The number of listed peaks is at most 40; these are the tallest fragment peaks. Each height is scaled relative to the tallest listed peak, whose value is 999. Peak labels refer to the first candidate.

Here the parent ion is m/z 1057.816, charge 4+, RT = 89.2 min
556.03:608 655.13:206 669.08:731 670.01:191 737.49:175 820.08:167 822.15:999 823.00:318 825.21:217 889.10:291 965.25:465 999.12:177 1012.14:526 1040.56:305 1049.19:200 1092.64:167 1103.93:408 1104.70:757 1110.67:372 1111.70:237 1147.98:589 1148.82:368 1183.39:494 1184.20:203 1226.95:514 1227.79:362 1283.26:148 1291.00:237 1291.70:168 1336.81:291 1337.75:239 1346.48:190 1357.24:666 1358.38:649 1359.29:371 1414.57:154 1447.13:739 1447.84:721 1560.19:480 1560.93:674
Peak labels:
820.08: y16++
999.12: y20++
1103.93: y22++
1147.98: y23++
1183.39: y24++
1226.95: y25++
1291.00: y26++
1447.13: y29++
965.25: y29+++
1560.19: y31++
1040.56: y31+++
737.49: b1
1110.67: b5
556.03: b5++
1336.81: b7
669.08: b7++
825.21: b10++
889.10: b11++
1291.70: y13-H2O
1092.64: b5-H2O
1111.70: b5 iso1
1337.75: b7 iso1
Best match: (tmtpro)-K(tmtpro)ANSTPEPSQQSASPLSAAESLESPGSNRPVVAGLR - 90%
PTMs: a TMTpro tag on the N-terminus and a TMTpro tag on K1
Theoretical neutral mass: 4227.2381 Da
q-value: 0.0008
Protein: PDZ and LIM domain protein 5 (Pdlim5, Q62920)
Position in protein: 305-340
Protein's organism: Rattus norvegicus
Stretches of unproven order: A2-T5, P6-E7, P8-Q10, P15-L16, S17-E20, S21-R36

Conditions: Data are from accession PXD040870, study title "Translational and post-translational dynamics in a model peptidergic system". The analysed material came from Rattus norvegicus. Conditions of this sample: strain: Sprague Dawley; material: supraoptic nucleus (neuronal cell bodies); group: treatments mixed within TMT plex: control and 48 h water deprivation; fraction: 13. Proteolysis was carried out with trypsin. Instrument: Orbitrap Fusion Lumos, CID. Low-resolution MS/MS; allow 0.5 m/z on fragment masses.